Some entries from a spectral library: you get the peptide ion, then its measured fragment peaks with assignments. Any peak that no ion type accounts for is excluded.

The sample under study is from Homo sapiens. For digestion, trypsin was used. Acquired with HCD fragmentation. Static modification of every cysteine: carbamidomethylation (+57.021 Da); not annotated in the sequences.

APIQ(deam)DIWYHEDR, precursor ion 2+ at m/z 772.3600
136.076/8 [immonium Y]
141.102/29 [a2]
169.097/39 [b2]
175.119/39 [y1]
183.149/25 [int(PI-CO)]
211.144/17 [int(PI)]
215.140/6 [int(IQ(deam)-CO)]
243.134/7 [int(IQ(deam))]
282.182/8 [b3]
290.145/14 [y2]
340.187/8 [int(PIQ(deam))]
411.222/15 [b4]
419.188/15 [y3]
455.211/35 [int(PIQ(deam)D)]
526.248/30 [b5]
556.247/43 [y4]
719.310/59 [y5]
728.338/7 [y11-NH3²⁺]
736.846/52 [y11²⁺]
763.364/15 [precursor-H2O²⁺]
905.390/100 [y6]
1018.475/37 [y7]
1133.503/53 [y8]
1262.538/89 [y9]
Confidence: almost certain, 99%

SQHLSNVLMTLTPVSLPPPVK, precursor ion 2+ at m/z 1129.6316
110.071/3 [immonium H]
251.150/9 [int(HL)]
335.146/10 [b3-H2O]
343.234/11 [y3]
353.155/31 [b3]
391.234/2 [int(PPPV)]
440.287/21 [y4]
466.242/24 [b4]
535.268/3 [b5-H2O]
537.339/100 [y5]
650.298/2 [b6-NH3]
650.422/3 [y6]
667.312/10 [b6]
737.457/5 [y7]
738.386/5 [a7]
766.381/40 [b7]
879.456/20 [b8]
933.572/20 [y9]
1010.502/15 [b9]
1034.620/14 [y10]
1094.540/4 [b10-NH3]
1111.537/4 [b10]
1120.627/8 [precursor-H2O²⁺]
1147.712/8 [y11]
1206.627/4 [b11-H2O]
1248.747/17 [y12]
1307.662/4 [b12-H2O]
1325.696/10 [b12]
1379.792/16 [y13]
1492.877/20 [y14]
1703.934/3 [b16-H2O]
1704.948/5 [b16-H2O iso1]
1721.927/4 [b16]
1793.045/9 [y17]
Confidence: almost certain, 99%

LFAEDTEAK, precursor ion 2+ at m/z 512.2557
120.082/44 [immonium F]
129.103/3 [y1-H2O]
130.087/1 [y1-NH3]
147.114/2 [y1]
173.093/1 [int(AE-CO)]
191.119/3 [int(FA-CO)]
200.141/1 [y2-H2O]
201.088/3 [int(AE)]
217.083/1 [int(DT)]
218.151/10 [y2]
219.115/3 [int(FA)]
233.167/68 [a2]
261.162/21 [b2]
302.137/2 [int(TEA)]
316.117/2 [int(AED)]
328.116/3 [int(EDT-H2O)]
329.184/3 [y3-H2O]
332.199/3 [b3]
346.127/2 [int(EDT)]
347.195/3 [y3]
417.164/4 [int(AEDT)]
448.243/10 [y4]
455.716/3 [y8²⁺]
563.272/11 [y5]
674.305/3 [y6-H2O]
675.293/1 [y6-NH3]
692.314/18 [y6]
745.343/3 [y7-H2O]
763.352/100 [y7]
892.417/1 [y8-H2O]
910.422/26 [y8]
Confidence: almost certain, 99%

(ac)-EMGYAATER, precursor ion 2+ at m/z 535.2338
112.088/3 [immonium R-NH3]
136.076/100 [immonium Y]
144.066/15 [a1]
158.093/3 [y1-NH3]
161.075/6 [int(MG-CO)]
172.061/18 [b1]
175.120/49 [y1]
189.070/27 [int(MG)]
207.113/3 [int(YA-CO)]
235.108/6 [int(YA)]
285.089/3 [b2-H2O]
292.130/3 [int(GYA)]
303.102/27 [b2]
304.162/6 [y2]
352.134/7 [int(MGY)]
360.123/36 [b3]
405.210/19 [y3]
458.235/3 [y4-H2O]
476.248/38 [y4]
529.274/2 [y5-H2O]
547.286/68 [y5]
710.347/27 [y6]
767.370/60 [y7]
898.417/6 [y8]
Confidence: almost certain, 99%

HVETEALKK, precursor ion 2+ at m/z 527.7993
110.071/42 [immonium H]
129.102/100 [y1-H2O]
130.086/23 [y1-NH3]
147.113/40 [y1]
209.140/75 [a2]
237.135/50 [b2]
242.186/10 [int(LK)]
257.197/7 [y2-H2O]
275.208/25 [y2]
302.134/5 [int(TEA)]
348.167/12 [b3-H2O]
360.139/4 [int(ETE)]
366.176/9 [b3]
388.292/7 [y3]
431.177/12 [int(ETEA)]
459.329/7 [y4]
467.225/4 [b4]
578.255/7 [b5-H2O]
596.266/17 [b5]
639.312/6 [a6]
649.295/4 [b6-H2O]
667.304/37 [b6]
689.419/8 [y6]
752.397/8 [a7]
780.387/19 [b7]
800.451/6 [y7-H2O]
818.462/37 [y7]
917.530/25 [y8]
Confidence: almost certain, 99%